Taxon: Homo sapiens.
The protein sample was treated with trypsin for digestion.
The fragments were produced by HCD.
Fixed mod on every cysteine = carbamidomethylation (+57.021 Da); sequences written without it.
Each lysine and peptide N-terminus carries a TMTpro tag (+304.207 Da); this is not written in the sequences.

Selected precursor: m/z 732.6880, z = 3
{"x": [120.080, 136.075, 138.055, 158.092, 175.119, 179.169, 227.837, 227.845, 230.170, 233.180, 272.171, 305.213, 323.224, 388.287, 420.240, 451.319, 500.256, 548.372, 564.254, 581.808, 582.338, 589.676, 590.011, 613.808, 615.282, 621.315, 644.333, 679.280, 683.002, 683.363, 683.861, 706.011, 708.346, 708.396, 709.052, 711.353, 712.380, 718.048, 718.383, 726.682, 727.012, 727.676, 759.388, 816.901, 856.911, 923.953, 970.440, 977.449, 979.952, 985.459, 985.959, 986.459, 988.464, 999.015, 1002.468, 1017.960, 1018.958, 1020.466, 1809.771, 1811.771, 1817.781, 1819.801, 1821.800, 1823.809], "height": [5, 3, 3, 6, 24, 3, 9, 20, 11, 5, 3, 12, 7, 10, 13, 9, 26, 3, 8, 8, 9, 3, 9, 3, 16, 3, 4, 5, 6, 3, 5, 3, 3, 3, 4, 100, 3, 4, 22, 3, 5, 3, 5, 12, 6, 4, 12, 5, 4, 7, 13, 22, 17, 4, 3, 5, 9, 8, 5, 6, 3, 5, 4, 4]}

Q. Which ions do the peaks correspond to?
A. [(120.080, "F immonium"), (158.092, "y1-NH3"), (175.119, "y1"), (305.213, "cleaved tag"), (420.240, "b1"), (500.256, "y4-CH4SO"), (564.254, "y4"), (581.808, "y7-CH4SO^2"), (613.808, "y7^2"), (615.282, "y5-CH4SO"), (621.315, "b3"), (679.280, "y5"), (708.346, "b4"), (711.353, "parent-CH4SO^3"), (726.682, "parent-H2O^3"), (727.012, "parent-NH3^3"), (759.388, "b8^2"), (816.901, "b9^2"), (970.440, "b6"), (1002.468, "b12-H2O^2")]

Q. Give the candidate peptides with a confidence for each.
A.
1) DNSSFDKDDNQM[Oxidation]R	firm

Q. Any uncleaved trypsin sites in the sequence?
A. It contains 1, located after K7.

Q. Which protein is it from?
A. R3H domain-containing protein 1 (R3HDM1, Q15032), residues 259 to 271.

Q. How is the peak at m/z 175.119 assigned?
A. Ion y1 is the peak at m/z 175.119: the last residue (R), charge 1+.

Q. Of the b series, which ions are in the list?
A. b1, b3, b4, b6, b8 and b9.